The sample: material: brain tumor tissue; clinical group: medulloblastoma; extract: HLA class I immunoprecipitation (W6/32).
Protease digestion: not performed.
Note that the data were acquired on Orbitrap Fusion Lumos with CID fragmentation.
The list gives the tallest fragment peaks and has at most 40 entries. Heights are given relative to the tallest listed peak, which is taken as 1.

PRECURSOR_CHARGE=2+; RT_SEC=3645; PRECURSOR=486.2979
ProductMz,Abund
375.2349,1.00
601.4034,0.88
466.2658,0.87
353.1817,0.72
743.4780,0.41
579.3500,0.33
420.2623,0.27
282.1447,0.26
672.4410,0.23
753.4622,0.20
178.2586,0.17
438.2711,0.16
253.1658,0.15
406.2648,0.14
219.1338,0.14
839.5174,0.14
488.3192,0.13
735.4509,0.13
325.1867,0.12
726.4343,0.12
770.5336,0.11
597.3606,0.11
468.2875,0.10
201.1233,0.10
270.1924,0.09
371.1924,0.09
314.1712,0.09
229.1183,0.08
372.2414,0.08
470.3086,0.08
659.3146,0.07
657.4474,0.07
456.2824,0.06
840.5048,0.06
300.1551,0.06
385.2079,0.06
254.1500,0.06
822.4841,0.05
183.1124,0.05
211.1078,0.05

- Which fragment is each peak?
  y2	219.1338
y3	375.2349
y4	488.3192
y5	601.4034
y6	672.4410
y7	743.4780
y7^2+	372.2414
b2	229.1183
b3	300.1551
b4	371.1924
b6	597.3606
b7	753.4622
y4-H2O	470.3086
b2-H2O	211.1078
b3-H2O	282.1447
b4-H2O	353.1817
b5-H2O	466.2658
b6-H2O	579.3500
b7-H2O	735.4509
b8-H2O	822.4841
a2	201.1233
int(IR)	270.1924

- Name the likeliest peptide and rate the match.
  EVAALIRSL
Probability correct: 99%
Lower-ranked matches: none found

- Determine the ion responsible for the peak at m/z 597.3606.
  That peak, m/z 597.3606, is b6: the first 6 residues (EVAALI), charge 1+.

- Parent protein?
  Pre-mRNA-processing-splicing factor 8 (PRPF8, Q6P2Q9), residues 1844 to 1852.

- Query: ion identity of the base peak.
  Identity of m/z 375.2349: y3 - the last 3 residues (RSL), charge 1+.

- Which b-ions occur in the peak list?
  b2, b3, b4, b6 and b7.